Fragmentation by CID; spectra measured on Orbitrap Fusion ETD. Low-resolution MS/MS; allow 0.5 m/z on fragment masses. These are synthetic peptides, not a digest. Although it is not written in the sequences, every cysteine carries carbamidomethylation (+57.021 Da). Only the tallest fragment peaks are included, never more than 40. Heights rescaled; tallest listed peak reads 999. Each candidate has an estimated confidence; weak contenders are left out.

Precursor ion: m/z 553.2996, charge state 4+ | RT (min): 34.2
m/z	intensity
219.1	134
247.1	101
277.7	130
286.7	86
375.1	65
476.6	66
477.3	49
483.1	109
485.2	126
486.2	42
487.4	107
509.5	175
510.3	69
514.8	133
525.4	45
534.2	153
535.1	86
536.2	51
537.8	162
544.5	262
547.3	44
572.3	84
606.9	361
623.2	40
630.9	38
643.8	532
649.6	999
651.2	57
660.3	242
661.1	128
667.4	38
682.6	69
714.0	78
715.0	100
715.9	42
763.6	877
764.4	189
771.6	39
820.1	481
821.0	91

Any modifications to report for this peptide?
None.

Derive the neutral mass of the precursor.
Taking the proton mass 1.00728 off the m/z and then multiplying by 4 gives 2209.169 Da.

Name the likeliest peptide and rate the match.
FVQYLISAHHTEVLPTAQR, probability 99%

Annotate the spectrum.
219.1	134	a2
247.1	101	b2
277.7	130	n/a
286.7	86	y5++
375.1	65	b3
476.6	66	n/a
477.3	49	n/a
483.1	109	y13+++
485.2	126	n/a
486.2	42	n/a
487.4	107	n/a
509.5	175	b13+++
510.3	69	n/a
514.8	133	n/a
525.4	45	n/a
534.2	153	n/a
535.1	86	n/a
536.2	51	n/a
537.8	162	n/a
544.5	262	n/a
547.3	44	n/a
572.3	84	y5
606.9	361	n/a
623.2	40	n/a
630.9	38	n/a
643.8	532	n/a
649.6	999	b11++
651.2	57	b5
660.3	242	n/a
661.1	128	n/a
667.4	38	y6-H2O
682.6	69	n/a
714.0	78	b12++
715.0	100	y13-H2O++
715.9	42	n/a
763.6	877	b13++
764.4	189	n/a
771.6	39	y14-H2O++
820.1	481	b14++
821.0	91	n/a